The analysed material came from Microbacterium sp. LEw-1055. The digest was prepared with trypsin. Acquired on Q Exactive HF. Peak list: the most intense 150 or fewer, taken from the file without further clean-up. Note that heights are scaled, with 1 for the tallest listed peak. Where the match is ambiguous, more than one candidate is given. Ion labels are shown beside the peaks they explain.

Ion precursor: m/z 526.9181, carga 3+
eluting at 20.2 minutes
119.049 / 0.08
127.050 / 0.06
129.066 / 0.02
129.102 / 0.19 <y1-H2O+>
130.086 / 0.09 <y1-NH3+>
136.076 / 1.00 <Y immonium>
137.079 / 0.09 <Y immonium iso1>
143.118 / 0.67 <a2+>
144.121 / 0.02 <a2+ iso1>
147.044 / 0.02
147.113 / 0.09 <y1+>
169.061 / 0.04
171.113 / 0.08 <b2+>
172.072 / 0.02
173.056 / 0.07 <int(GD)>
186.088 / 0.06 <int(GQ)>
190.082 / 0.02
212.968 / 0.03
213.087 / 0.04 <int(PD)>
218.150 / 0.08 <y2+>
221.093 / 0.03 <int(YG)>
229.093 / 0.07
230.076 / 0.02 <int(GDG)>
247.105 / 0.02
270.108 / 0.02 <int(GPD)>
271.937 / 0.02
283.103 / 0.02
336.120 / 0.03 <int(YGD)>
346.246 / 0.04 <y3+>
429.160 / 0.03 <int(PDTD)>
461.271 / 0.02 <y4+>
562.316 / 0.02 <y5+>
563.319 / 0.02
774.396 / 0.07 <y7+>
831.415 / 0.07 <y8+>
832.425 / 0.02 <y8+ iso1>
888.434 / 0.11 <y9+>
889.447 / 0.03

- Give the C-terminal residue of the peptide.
  K, that is, lysine.

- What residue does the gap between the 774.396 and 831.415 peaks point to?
  A residue mass of 57.021, that of glycine (G), matches the observed gap of 57.019.

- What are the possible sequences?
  {"GLYGDGQGGPDTDKAK": "firm"}

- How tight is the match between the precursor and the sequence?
  m/z calculated: 526.9180. Resulting error: +0.2 ppm.